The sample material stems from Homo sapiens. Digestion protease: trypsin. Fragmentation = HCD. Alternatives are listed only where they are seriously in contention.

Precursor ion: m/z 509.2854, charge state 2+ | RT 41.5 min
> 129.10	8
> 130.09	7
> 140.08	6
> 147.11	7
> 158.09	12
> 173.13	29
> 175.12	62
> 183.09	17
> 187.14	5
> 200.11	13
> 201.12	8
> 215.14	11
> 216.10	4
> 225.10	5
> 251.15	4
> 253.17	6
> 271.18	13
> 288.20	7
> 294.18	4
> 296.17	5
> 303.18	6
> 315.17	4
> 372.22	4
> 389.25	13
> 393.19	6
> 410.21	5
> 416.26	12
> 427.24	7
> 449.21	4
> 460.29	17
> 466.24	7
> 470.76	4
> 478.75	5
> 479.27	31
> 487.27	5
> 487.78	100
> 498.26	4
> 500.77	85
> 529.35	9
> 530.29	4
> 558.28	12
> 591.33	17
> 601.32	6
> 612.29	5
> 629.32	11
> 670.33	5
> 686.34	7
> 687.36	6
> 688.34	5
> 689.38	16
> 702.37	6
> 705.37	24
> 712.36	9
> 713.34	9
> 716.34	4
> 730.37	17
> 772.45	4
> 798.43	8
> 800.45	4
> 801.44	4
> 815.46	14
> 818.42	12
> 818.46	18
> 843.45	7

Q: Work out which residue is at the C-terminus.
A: R, that is, arginine.

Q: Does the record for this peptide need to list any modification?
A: Yes, the following: carbamylation on the N-terminus.

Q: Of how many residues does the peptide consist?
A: Residues: 8.

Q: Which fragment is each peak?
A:
175.12	y1 +R
288.20	y2 +L
389.25	y3 +T
460.29	y4 +A
591.33	y5 +M
705.37	y6 +N
818.46	y7 +L
200.11	b1 +(carb)-R
427.24	b3 +LN
558.28	b4 +M
629.32	b5 +A
315.17	b5 2+
730.37	b6 +T
843.45	b7 +L
158.09	y1-NH3
271.18	y2-NH3
372.22	y3-NH3
687.36	y6-H2O
688.34	y6-NH3
800.45	y7-H2O
801.44	y7-NH3
410.21	b3-NH3
612.29	b5-NH3
712.36	b6-H2O
713.34	b6-NH3
530.29	a4
601.32	a5
702.37	a6
815.46	a7
500.77	prec-NH3 2+
187.14	internal TL-CO
215.14	internal TL

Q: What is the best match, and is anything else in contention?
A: (carb)-RLNMATLR
Confidence: 99%

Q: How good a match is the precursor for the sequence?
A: The theoretical value, m/z 509.2847, yields a relative error of +1.3 ppm.

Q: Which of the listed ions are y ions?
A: y1, y2, y3, y4, y5, y6 and y7.

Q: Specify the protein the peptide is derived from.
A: ATP-dependent RNA helicase A (DHX9, Q08211), residues 944 to 951.